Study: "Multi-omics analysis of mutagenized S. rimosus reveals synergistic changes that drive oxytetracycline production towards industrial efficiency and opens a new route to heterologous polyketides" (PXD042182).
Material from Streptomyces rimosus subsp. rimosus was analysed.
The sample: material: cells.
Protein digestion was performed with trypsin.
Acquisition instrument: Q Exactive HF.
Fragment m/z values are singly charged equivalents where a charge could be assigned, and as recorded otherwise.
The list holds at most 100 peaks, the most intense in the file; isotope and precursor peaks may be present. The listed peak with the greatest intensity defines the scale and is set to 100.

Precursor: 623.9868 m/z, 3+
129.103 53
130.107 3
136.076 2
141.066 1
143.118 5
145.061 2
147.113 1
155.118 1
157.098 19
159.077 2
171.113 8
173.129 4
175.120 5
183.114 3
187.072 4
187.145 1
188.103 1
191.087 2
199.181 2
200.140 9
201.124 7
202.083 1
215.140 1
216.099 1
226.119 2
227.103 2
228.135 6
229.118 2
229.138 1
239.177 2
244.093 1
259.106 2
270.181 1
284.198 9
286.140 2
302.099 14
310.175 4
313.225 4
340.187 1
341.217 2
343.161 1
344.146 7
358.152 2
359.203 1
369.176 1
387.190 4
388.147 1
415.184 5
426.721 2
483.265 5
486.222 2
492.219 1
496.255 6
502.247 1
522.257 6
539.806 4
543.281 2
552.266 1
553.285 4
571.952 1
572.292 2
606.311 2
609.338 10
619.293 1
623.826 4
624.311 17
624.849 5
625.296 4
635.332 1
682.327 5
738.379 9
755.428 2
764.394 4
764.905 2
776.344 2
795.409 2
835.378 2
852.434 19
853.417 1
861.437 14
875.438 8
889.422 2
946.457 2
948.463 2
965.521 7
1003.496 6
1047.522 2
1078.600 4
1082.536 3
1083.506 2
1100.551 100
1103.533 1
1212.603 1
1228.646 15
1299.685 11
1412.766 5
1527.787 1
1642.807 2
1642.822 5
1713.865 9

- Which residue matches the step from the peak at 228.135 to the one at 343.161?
  Gap: 115.026 | Match: aspartate (D) | Residue mass: 115.027

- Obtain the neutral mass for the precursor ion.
  From (m/z − 1.00728) × 3 we get 1868.939 Da.

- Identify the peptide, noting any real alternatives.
  - GVADDIAKPGAHELGYTR (confidence 99%)

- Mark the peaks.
  1100.551  y10
129.103  a2
157.098  b2
1228.646  y11
302.099  internal ADD
1299.685  y12
609.338  y5
738.379  y6
1713.865  y16
200.140  a3
171.113  internal VA
875.438  y7
201.124  internal DI-CO
344.146  internal DDI
228.135  b3
1003.496  y9
496.255  y4
415.184  internal ADDI
1412.766  y13
1642.822  y15
175.120  y1
143.118  internal VA-CO
764.394  y14²⁺
187.072  internal AD
313.225  internal IAK
130.107  a2 13C
1082.536  y10-H2O
136.076  Y immonium
229.118  internal DI
606.311  y11-NH3²⁺
226.119  internal PGA
286.140  internal VAD
159.077  internal AD-CO
502.247  y9²⁺
229.138  b3 13C
1527.787  y14
492.219  internal PGAHE
343.161  b4

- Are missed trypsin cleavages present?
  There are none.

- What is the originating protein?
  Thermostable monoacylglycerol lipase (SRIMR7_30395, A0ABY3Z827), residues 142 to 159.